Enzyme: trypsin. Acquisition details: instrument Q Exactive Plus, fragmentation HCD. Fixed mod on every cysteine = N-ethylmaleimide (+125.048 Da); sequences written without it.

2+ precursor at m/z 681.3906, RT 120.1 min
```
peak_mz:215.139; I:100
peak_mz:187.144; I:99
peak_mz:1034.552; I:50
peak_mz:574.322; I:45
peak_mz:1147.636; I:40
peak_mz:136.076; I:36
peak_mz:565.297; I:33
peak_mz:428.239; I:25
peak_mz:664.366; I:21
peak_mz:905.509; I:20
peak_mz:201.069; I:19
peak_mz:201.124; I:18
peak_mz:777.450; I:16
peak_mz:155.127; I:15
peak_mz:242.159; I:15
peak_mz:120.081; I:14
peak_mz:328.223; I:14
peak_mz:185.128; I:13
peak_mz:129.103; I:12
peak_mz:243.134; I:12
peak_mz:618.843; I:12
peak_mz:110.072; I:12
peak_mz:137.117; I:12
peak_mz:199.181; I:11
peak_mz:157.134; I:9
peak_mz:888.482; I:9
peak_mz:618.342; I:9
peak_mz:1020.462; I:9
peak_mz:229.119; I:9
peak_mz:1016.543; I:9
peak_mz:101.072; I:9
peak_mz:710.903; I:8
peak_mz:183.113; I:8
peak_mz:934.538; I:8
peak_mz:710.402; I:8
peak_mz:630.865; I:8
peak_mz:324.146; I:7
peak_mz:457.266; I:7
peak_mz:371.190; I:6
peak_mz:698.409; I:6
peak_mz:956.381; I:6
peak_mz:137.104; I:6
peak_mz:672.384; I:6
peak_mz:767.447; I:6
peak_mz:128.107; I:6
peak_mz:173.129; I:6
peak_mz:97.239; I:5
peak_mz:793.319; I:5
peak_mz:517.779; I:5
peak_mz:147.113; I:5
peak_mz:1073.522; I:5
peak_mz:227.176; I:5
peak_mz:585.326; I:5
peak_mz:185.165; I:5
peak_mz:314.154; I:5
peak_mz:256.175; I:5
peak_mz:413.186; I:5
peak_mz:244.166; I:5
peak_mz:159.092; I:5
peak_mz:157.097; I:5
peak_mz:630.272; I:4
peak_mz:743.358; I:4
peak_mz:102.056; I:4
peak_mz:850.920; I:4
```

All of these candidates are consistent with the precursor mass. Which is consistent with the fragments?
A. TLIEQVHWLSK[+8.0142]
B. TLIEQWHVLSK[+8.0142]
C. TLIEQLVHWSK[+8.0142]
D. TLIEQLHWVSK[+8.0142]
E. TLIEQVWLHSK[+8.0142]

The answer is C.

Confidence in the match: 0.99
Fragment ions: 215.14: b2; 187.14: a2; 1034.55: y8; 574.32: y9^2; 1147.64: y9; 565.30: y4; 428.24: y3; 664.37: y5; 905.51: y7; 777.45: y6; 155.13: y1; 242.16: y2; 328.22: b3; 243.13: IE internal; 110.07: H immonium; 137.12: y1-H2O; 199.18: LI-CO internal; 888.48: y7-NH3; 1016.54: y8-H2O; 101.07: Q immonium; 934.54: b8; 630.87: y10^2; 324.15: HW internal; 457.27: b4; 698.41: b6; 672.38: prec-H2O^2; 517.78: y8^2; 227.18: LI internal; 585.33: b5; 159.09: W immonium; 102.06: E immonium